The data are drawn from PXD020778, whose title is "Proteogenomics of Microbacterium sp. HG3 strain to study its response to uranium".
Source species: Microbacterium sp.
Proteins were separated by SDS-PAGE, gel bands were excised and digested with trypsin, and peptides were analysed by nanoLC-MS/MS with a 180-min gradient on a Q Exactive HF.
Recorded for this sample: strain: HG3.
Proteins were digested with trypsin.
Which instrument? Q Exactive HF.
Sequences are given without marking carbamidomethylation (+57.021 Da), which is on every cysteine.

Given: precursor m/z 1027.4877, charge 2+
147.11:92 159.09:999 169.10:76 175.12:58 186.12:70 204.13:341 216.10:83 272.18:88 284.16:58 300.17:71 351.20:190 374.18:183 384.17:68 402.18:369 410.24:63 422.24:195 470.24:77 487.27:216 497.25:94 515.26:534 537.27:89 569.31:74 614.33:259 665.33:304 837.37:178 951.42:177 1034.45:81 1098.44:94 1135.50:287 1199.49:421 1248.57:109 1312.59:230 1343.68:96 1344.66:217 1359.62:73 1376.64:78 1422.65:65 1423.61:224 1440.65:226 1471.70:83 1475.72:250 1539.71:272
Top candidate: SGAWLVQLTM[+15.9949]NGDGADAFGK (confidence 99%)
Modified residues: oxidation on M10 | Calculated mass: 2052.9575 Da | Share of listed intensity explained: 87% | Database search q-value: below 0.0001 | Source protein: Protein translocase subunit SecD (secD, A0ACD4BAY9) | Location: 240-259 | Residues the ladder does not order: S1-A3, G12-D13, G14-A15
Marked peaks:
147.11 y1
159.09 imm(W)
186.12 y2-18
204.13 y2
216.10 b3
272.18 int WL-28
300.17 int WL
351.20 y3
374.18 a4
384.17 b4-18
402.18 b4
422.24 y4
487.27 a5
497.25 b5-18
515.26 b5
537.27 y5
614.33 b6
665.33 y7
837.37 y9
951.42 y10
1034.45 y11-64
1098.44 y11
1135.50 y12-64
1199.49 y12
1312.59 y13
1376.64 y14-64
1423.61 y14-17
1440.65 y14
1475.72 y15-64
1539.71 y15